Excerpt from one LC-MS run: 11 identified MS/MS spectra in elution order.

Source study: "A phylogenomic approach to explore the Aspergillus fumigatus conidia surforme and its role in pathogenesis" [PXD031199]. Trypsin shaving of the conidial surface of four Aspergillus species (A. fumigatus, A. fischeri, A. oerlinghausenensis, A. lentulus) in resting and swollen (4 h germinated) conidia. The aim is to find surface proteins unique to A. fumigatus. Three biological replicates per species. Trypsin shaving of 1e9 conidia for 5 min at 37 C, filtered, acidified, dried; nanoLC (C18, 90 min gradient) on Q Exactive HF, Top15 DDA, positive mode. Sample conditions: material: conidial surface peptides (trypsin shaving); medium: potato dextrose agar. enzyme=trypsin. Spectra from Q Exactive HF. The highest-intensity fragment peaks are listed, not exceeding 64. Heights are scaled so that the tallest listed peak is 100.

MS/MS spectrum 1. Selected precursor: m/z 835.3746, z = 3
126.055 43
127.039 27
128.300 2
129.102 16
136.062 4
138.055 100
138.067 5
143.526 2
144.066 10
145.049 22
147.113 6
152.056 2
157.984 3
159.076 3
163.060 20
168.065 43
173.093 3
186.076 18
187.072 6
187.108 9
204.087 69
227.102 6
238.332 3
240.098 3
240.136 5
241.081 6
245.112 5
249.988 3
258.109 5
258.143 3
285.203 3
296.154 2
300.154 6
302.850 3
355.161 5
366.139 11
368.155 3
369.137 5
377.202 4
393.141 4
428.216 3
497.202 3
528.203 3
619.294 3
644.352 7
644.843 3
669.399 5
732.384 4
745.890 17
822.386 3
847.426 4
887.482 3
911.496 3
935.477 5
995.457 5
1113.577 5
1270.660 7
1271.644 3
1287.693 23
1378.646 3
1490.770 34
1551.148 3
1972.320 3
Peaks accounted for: 147.113 is y1; 377.202 is y3; 619.294 is y5; 732.384 is y6; 187.072 is b2; 300.154 is b3; 428.216 is b4; 669.399 is b6; 911.496 is b8; 129.102 is y1-H2O; 258.143 is y2-H2O; 159.076 is a2; 138.055 is HexNAc fragment; 144.066 is HexNAc fragment; 168.065 is HexNAc-2H2O; 186.076 is HexNAc-H2O; 204.087 is HexNAc; 366.139 is HexHexNAc; 644.352 is Y0^2; 745.890 is Y1^2; 847.426 is Y2^2; 1287.693 is Y0; 1490.770 is Y1
Match: DALQKLN(HexNAc2Hex5)QTEK - high
Calculated mass: 2503.1059 Da

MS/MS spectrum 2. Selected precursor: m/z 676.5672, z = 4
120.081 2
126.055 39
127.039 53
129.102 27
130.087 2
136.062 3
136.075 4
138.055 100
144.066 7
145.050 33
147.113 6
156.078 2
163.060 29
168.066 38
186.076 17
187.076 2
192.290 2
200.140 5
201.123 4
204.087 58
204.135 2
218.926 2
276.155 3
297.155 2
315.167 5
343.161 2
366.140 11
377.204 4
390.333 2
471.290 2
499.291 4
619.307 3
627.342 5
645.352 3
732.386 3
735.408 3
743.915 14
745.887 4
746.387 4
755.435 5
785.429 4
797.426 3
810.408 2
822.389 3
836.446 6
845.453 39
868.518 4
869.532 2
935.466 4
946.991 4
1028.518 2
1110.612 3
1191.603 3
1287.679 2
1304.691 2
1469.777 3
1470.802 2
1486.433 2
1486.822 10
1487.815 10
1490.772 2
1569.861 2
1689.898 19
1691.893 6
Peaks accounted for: 147.113 is y1; 276.155 is y2; 377.204 is y3; 619.307 is y5; 732.386 is y6; 1287.679 is y11; 200.140 is b2; 315.167 is b3; 499.291 is b5; 627.342 is b6; 755.435 is b7; 868.518 is b8; 1110.612 is b10; 129.102 is y1-H2O; 130.087 is y1-NH3; 297.155 is b3-H2O; 471.290 is a5; 138.055 is HexNAc fragment; 144.066 is HexNAc fragment; 168.066 is HexNAc-2H2O; 186.076 is HexNAc-H2O; 204.087 is HexNAc; 366.140 is HexHexNAc; 743.915 is Y0^2; 845.453 is Y1^2; 946.991 is Y2^2; 1486.822 is Y0; 1689.898 is Y1; 1487.815 is Y0 iso1
Match: AKDALQKLN(HexNAc2Hex5)QTEK - high
Calculated mass: 2702.2380 Da

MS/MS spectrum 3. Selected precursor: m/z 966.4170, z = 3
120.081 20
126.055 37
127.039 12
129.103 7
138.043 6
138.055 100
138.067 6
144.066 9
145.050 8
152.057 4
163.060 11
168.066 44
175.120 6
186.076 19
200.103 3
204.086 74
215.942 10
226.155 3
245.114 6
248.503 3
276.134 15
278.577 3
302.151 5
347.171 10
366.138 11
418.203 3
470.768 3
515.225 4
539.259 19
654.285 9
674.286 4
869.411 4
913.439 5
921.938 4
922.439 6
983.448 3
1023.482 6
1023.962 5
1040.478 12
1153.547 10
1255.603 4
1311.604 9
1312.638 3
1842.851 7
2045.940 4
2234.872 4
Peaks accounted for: 175.120 is y1; 539.259 is y4; 654.285 is y5; 869.411 is y7; 983.448 is y8; 1040.478 is y9; 1153.547 is y10; 1311.604 is y12; 276.134 is b3; 347.171 is b4; 418.203 is b5; 515.225 is b6-NH3; 138.055 is HexNAc fragment; 144.066 is HexNAc fragment; 168.066 is HexNAc-2H2O; 186.076 is HexNAc-H2O; 204.086 is HexNAc; 366.138 is HexHexNAc; 921.938 is Y0^2; 1023.482 is Y1^2; 1842.851 is Y0; 2045.940 is Y1; 120.081 is imm. F; 922.439 is Y0^2 iso1
Match: GAFAAN(HexNAc2Hex4)GTLGNSKDSNYR - high
Calculated mass: 2896.2357 Da

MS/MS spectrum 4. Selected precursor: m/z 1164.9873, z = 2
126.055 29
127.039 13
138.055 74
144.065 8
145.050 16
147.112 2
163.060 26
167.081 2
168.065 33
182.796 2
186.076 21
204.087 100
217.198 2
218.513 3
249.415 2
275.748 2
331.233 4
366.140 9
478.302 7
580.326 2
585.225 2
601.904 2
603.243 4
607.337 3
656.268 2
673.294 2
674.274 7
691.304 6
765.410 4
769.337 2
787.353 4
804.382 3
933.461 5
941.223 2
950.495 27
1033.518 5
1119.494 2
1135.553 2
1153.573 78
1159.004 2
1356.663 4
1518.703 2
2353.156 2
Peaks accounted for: 147.112 is y1; 331.233 is y3; 478.302 is y4; 607.337 is y5; 765.410 is y7; 691.304 is b7; 804.382 is b8; 603.243 is b6-NH3; 673.294 is b7-H2O; 674.274 is b7-NH3; 787.353 is b8-NH3; 138.055 is HexNAc fragment; 144.065 is HexNAc fragment; 168.065 is HexNAc-2H2O; 186.076 is HexNAc-H2O; 204.087 is HexNAc; 366.140 is HexHexNAc; 950.495 is Y0; 1153.573 is Y1; 1356.663 is Y2; 1518.703 is Y3
Match: AN(HexNAc2Hex6)GTEFAIK - high
Calculated mass: 2327.9626 Da

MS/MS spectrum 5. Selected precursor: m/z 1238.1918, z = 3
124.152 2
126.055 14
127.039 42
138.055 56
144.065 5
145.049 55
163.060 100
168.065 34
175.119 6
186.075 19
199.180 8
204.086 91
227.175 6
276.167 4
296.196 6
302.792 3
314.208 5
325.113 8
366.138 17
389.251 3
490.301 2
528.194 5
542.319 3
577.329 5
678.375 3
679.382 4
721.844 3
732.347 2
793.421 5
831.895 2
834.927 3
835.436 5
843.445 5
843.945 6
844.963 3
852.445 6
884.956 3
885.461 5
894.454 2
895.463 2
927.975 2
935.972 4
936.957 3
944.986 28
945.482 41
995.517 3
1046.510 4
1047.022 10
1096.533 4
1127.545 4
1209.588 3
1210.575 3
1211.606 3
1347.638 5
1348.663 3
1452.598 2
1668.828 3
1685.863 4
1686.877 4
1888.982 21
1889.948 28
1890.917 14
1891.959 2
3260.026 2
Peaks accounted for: 175.119 is y1; 276.167 is y2; 389.251 is y3; 490.301 is y4; 577.329 is y5; 678.375 is y6; 227.175 is b2; 314.208 is b3; 542.319 is b5; 679.382 is b6; 793.421 is b7; 1127.545 is y10-NH3; 721.844 is y13-NH3^2; 296.196 is b3-H2O; 199.180 is a2; 138.055 is HexNAc fragment; 144.065 is HexNAc fragment; 168.065 is HexNAc-2H2O; 186.075 is HexNAc-H2O; 204.086 is HexNAc; 366.138 is HexHexNAc; 528.194 is Hex2HexNAc; 843.445 is Y0^2; 944.986 is Y1^2; 843.945 is Y0^2 iso1; 945.482 is Y1^2 iso1
Match: IISIDHNTN(HexNAc2Hex10)TSTLTR - high
Calculated mass: 3711.5614 Da

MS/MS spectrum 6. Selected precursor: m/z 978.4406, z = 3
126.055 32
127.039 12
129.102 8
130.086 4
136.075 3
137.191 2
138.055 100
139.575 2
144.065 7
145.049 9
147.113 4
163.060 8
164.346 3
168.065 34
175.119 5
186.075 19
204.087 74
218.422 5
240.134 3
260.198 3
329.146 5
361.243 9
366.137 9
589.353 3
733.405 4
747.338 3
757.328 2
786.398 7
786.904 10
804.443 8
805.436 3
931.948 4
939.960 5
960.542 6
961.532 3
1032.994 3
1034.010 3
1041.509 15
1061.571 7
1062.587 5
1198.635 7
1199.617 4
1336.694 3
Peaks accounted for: 147.113 is y1; 260.198 is y2; 361.243 is y3; 589.353 is y5; 733.405 is y7; 804.443 is y8; 960.542 is y10; 1061.571 is y11; 1198.635 is y12; 329.146 is b3; 129.102 is y1-H2O; 130.086 is y1-NH3; 138.055 is HexNAc fragment; 144.065 is HexNAc fragment; 168.065 is HexNAc-2H2O; 186.075 is HexNAc-H2O; 204.087 is HexNAc; 366.137 is HexHexNAc; 939.960 is Y0^2; 1041.509 is Y1^2
Match: DN(HexNAc2Hex4)VTNHHTGVAGSLDTIK - high
Calculated mass: 2932.2932 Da

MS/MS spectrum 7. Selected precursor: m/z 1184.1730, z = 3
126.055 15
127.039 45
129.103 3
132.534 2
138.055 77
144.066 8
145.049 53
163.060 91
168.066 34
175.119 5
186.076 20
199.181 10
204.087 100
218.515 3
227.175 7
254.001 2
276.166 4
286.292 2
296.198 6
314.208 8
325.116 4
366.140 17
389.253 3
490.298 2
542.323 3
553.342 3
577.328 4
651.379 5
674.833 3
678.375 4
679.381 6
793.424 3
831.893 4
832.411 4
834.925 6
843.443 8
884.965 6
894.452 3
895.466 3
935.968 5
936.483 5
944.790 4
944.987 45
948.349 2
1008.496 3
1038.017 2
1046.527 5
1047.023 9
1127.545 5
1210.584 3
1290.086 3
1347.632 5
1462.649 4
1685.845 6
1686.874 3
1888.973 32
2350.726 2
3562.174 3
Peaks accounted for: 175.119 is y1; 276.166 is y2; 389.253 is y3; 490.298 is y4; 577.328 is y5; 678.375 is y6; 227.175 is b2; 314.208 is b3; 542.323 is b5; 679.381 is b6; 793.424 is b7; 894.452 is b8; 1008.496 is b9; 1127.545 is y10-NH3; 296.198 is b3-H2O; 199.181 is a2; 651.379 is a6; 138.055 is HexNAc fragment; 144.066 is HexNAc fragment; 168.066 is HexNAc-2H2O; 186.076 is HexNAc-H2O; 204.087 is HexNAc; 366.140 is HexHexNAc; 843.443 is Y0^2; 944.987 is Y1^2; 1046.527 is Y2^2; 1888.973 is Y1; 1047.023 is Y2^2 iso1
Match: IISIDHNTN(HexNAc2Hex9)TSTLTR - high
Calculated mass: 3549.5086 Da

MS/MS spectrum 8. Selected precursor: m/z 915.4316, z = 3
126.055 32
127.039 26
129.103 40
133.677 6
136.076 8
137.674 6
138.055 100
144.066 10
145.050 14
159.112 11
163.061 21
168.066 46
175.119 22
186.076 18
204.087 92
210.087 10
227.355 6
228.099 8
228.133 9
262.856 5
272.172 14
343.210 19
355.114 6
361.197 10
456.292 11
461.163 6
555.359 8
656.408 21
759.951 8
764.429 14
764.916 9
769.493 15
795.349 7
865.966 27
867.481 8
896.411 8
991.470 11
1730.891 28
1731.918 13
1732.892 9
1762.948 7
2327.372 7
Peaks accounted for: 175.119 is y1; 272.172 is y2; 343.210 is y3; 456.292 is y4; 555.359 is y5; 656.408 is y6; 769.493 is y7; 228.133 is b2; 138.055 is HexNAc fragment; 144.066 is HexNAc fragment; 168.066 is HexNAc-2H2O; 186.076 is HexNAc-H2O; 204.087 is HexNAc; 764.429 is Y0^2; 865.966 is Y1^2
Match: LNDSSKNITVLAPR and an N-glycan of composition HexNAc2Hex5 (+1216.423 Da), position not fixed by the fragments - high

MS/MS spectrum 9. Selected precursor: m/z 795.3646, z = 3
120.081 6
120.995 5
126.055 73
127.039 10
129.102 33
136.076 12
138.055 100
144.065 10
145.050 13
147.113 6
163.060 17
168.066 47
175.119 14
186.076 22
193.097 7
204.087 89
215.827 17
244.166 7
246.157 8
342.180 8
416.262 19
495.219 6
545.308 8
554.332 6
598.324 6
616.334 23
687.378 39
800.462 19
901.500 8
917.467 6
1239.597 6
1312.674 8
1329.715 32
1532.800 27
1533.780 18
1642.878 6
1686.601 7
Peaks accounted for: 175.119 is y1; 246.157 is y2; 416.262 is y4; 545.308 is y5; 616.334 is y6; 687.378 is y7; 800.462 is y8; 901.500 is y9; 342.180 is b4; 598.324 is y6-H2O; 138.055 is HexNAc fragment; 144.065 is HexNAc fragment; 168.066 is HexNAc-2H2O; 186.076 is HexNAc-H2O; 204.087 is HexNAc; 1329.715 is Y0; 1532.800 is Y1
Match: LGGN(HexNAc2Hex4)STLAAEGLAR - high
Calculated mass: 2383.0749 Da

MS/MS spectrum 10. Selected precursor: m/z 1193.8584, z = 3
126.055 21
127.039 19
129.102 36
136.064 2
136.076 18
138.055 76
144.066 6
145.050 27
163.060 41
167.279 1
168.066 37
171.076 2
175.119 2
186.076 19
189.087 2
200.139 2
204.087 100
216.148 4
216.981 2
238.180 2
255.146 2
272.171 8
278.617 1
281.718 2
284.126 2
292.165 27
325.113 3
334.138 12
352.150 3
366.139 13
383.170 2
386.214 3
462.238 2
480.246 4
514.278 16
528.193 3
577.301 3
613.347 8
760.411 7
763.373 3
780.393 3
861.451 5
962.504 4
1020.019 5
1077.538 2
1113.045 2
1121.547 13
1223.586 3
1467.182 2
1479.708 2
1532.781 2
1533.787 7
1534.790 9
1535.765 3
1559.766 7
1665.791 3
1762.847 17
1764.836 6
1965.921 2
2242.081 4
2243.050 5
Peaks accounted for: 175.119 is y1; 272.171 is y2; 386.214 is y3; 514.278 is y5; 613.347 is y6; 760.411 is y7; 861.451 is y8; 962.504 is y9; 1559.766 is y15; 780.393 is y15^2; 189.087 is b2; 352.150 is b3; 480.246 is b4; 577.301 is b5; 763.373 is b7; 1077.538 is b10; 255.146 is y2-NH3; 171.076 is b2-H2O; 334.138 is b3-H2O; 462.238 is b4-H2O; 138.055 is HexNAc fragment; 144.066 is HexNAc fragment; 168.066 is HexNAc-2H2O; 186.076 is HexNAc-H2O; 204.087 is HexNAc; 366.139 is HexHexNAc; 528.193 is Hex2HexNAc; 1020.019 is Y0^2; 1121.547 is Y1^2; 2242.081 is Y1; 284.126 is internal PGE; 292.165 is internal YK; 136.076 is imm. Y
Match: STYKPGETVN(HexNAc2Hex7)TTFVGANPR - high
Calculated mass: 3578.5405 Da

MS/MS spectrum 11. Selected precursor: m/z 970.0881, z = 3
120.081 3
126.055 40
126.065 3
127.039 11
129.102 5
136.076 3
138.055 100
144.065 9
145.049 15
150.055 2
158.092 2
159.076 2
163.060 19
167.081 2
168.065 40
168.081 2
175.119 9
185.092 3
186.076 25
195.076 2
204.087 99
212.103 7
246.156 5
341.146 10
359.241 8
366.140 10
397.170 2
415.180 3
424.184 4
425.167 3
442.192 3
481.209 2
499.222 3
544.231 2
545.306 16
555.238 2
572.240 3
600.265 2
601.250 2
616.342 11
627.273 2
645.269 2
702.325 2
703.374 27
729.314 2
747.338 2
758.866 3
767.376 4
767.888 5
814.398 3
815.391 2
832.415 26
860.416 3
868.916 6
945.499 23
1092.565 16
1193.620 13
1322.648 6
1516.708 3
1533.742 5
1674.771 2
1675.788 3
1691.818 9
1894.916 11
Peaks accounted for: 175.119 is y1; 246.156 is y2; 359.241 is y3; 545.306 is y5; 616.342 is y6; 703.374 is y7; 832.415 is y8; 945.499 is y9; 1092.565 is y10; 1193.620 is y11; 1322.648 is y12; 1533.742 is y14; 767.376 is y14^2; 159.076 is b2; 499.222 is b5; 600.265 is b6; 747.338 is b7; 860.416 is b8; 158.092 is y1-NH3; 814.398 is y8-H2O; 815.391 is y8-NH3; 1516.708 is y14-NH3; 758.866 is y14-NH3^2; 481.209 is b5-H2O; 729.314 is b7-H2O; 138.055 is HexNAc fragment; 144.065 is HexNAc fragment; 168.065 is HexNAc-2H2O; 186.076 is HexNAc-H2O; 204.087 is HexNAc; 366.140 is HexHexNAc; 1691.818 is Y0; 1894.916 is Y1; 167.081 is internal SP-H2O; 185.092 is internal SP; 212.103 is internal PN; 341.146 is internal PNE; 442.192 is internal PNET; 120.081 is imm. F
Match: ASPN(HexNAc2Hex5)ETFLESAGEIAR - high
Calculated mass: 2907.2391 Da